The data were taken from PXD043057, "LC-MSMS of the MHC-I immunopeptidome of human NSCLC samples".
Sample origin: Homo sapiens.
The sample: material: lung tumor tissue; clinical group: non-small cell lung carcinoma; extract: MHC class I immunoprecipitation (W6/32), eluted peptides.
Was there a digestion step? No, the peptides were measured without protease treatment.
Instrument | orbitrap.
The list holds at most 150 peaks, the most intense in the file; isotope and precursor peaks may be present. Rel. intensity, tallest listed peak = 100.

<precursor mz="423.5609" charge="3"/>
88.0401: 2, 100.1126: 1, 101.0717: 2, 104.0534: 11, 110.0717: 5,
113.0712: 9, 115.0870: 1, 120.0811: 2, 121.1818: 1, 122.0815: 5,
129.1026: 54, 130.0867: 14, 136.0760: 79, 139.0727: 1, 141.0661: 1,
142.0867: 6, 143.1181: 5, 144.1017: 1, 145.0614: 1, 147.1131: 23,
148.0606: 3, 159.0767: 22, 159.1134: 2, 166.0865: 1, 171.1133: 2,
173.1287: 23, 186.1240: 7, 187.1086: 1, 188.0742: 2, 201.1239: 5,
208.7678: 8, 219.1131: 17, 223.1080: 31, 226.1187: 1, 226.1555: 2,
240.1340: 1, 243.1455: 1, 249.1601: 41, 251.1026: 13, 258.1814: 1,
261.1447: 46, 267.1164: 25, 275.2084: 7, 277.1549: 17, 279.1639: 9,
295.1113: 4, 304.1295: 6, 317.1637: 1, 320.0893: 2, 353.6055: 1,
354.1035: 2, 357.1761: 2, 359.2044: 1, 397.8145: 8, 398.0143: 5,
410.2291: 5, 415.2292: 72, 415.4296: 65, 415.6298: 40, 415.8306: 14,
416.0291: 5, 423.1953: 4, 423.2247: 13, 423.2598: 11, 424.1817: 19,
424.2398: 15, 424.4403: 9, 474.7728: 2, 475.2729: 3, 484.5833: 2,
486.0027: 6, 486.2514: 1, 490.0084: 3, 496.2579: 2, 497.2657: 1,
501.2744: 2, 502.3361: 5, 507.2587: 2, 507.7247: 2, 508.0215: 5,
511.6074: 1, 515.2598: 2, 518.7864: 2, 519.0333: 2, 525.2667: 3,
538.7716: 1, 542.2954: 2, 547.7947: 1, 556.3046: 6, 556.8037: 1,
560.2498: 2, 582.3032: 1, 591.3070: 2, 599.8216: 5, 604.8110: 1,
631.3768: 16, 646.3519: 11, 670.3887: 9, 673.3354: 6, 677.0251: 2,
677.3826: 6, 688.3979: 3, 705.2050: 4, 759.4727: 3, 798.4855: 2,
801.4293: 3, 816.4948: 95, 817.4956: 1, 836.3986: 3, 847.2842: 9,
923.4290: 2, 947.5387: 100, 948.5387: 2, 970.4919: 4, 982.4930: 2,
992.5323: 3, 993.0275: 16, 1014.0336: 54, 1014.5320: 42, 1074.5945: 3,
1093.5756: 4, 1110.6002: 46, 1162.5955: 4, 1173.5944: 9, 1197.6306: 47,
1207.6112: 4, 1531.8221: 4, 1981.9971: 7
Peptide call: ASYMGKENLKK
Confidence in the match: almost certain
Not ruled out: none close
Theoretical neutral mass: 1267.6595 Da | Explained intensity: 39% | Backbone bonds with an ion: 9 of 10 | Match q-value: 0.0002 | Source protein: Nesprin-2 (SYNE2, Q8WXH0) | Protein positions: 1562-1572 | Protein's organism: Homo sapiens | Residues whose order the peaks leave open: N8-L9
Peak annotations: {"147.11": "y1", "275.21": "y2", "502.34": "y4", "631.38": "y5", "759.47": "y6", "816.49": "y7", "947.54": "y8", "1110.60": "y9", "1197.63": "y10", "159.08": "b2", "129.10": "y1-H2O", "130.09": "y1-NH3", "258.18": "y2-NH3", "798.49": "y7-H2O", "1093.58": "y9-NH3", "141.07": "b2-H2O", "304.13": "b3-H2O", "317.16": "int MGK", "357.18": "int ENL", "104.05": "imm. M", "136.08": "imm. Y", "817.50": "y7 iso1", "948.54": "y8 iso1"}